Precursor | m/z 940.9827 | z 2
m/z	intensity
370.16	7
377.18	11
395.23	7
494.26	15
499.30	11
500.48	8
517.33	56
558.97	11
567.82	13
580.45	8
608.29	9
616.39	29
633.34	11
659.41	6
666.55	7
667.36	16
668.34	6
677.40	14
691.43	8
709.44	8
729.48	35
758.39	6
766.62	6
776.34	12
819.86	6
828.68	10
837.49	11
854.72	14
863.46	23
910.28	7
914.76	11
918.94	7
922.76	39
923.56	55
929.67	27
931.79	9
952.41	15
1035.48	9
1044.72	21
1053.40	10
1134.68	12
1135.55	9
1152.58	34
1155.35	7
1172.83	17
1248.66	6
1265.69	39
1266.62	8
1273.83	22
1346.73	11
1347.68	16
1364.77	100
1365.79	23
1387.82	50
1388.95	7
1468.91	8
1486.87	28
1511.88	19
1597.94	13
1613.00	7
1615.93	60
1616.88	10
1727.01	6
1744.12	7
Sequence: HQEVNTQDTVLVFTNK[Label:13C(6)15N(2)]
Match confidence: very strong
PTMs: a heavy SILAC label on K16
Molecular formula: C75[13C]6H129N21[15N]2O28
Monoisotopic mass: 1879.9519 Da
Mass error: -0.6 ppm
Cleavages seen: 14 of 15
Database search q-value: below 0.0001
Neutral mass: 1879.951 Da
Residues whose order the peaks leave open: N15-K16
Peak assignments:
370.16 y3
377.18 b3-H2O
395.23 b3
494.26 b4
499.30 y4-H2O
517.33 y4
580.45 a5
608.29 b5
616.39 y5
633.34 b11^2
691.43 b6-H2O
709.44 b6
729.48 y6
828.68 y7
837.49 b7
929.67 y8
952.41 b8
1035.48 b9-H2O
1044.72 y9
1053.40 b9
1134.68 b10-H2O
1152.58 b10
1172.83 y10
1248.66 b11-NH3
1265.69 b11
1266.62 b11 M+1
1273.83 y11
1346.73 b12-H2O
1347.68 b12-NH3
1364.77 b12
1365.79 b12 M+1
1387.82 y12
1388.95 y12 M+1
1468.91 y13-H2O
1486.87 y13
1511.88 b13
1597.94 y14-H2O
1613.00 b14
1615.93 y14
1616.88 y14 M+1
1744.12 y15

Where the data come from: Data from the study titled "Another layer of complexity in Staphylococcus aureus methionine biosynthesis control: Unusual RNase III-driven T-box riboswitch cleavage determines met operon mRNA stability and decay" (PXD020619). The origin of the sample is Staphylococcus aureus subsp. aureus str. Newman. The digest was prepared with trypsin. Peptides were fragmented with CID. Fragment tolerance: 0.5 m/z.